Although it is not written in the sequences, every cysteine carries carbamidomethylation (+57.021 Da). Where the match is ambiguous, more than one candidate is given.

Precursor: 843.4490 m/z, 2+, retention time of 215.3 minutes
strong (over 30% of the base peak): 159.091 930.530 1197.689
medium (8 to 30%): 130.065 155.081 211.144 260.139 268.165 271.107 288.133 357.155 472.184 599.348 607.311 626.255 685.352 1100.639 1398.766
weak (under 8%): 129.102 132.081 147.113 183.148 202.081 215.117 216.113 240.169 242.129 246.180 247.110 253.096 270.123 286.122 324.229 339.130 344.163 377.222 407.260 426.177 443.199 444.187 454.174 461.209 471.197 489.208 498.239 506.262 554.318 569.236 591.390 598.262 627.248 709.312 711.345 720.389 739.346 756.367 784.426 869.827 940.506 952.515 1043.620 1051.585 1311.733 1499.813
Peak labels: 129.10 = y1-18; 147.11 = y1; 155.08 = int(PG); 159.09 = W immonium; 183.15 = int(LP-28); 202.08 = int(SN); 211.14 = int(LP); 246.18 = y2; 260.14 = a2; 268.17 = int(PGL); 270.12 = b2-18; 288.13 = b2; 324.23 = int(LPL); 357.16 = b3-18; 377.22 = y3; 461.21 = int(TEMV); 471.20 = b4-18; 472.18 = b4-17; 489.21 = b4; 506.26 = y4; 554.32 = int(PLLTE); 569.24 = b5-17; 591.39 = int(PGLPLL); 599.35 = y11^2; 607.31 = y5; 626.26 = b6-17; 720.39 = y6; 739.35 = b7-17; 756.37 = b7; 930.53 = y8; 1043.62 = y9; 1100.64 = y10; 1197.69 = y11; 1311.73 = y12; 1398.77 = y13; 1499.81 = y14
Leading candidate: WTSNPGLPLLTEMVK 99%
Chemical formula: C77H124N18O22S; Calculated mass: 1684.8858 Da; Intensity explained: 77%; Backbone bonds with an ion: 13 of 14; Protein: Mannosyl-oligosaccharide glucosidase (MOGS, Q13724); Residues: 264-278; Residues whose order the peaks leave open: P8-L9

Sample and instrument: The sample was obtained from Homo sapiens. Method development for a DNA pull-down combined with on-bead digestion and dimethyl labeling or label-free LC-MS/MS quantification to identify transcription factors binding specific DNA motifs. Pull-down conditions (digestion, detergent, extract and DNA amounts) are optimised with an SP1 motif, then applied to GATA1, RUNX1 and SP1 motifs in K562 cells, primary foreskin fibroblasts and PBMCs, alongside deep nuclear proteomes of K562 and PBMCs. MS2 fragmentation method: HCD.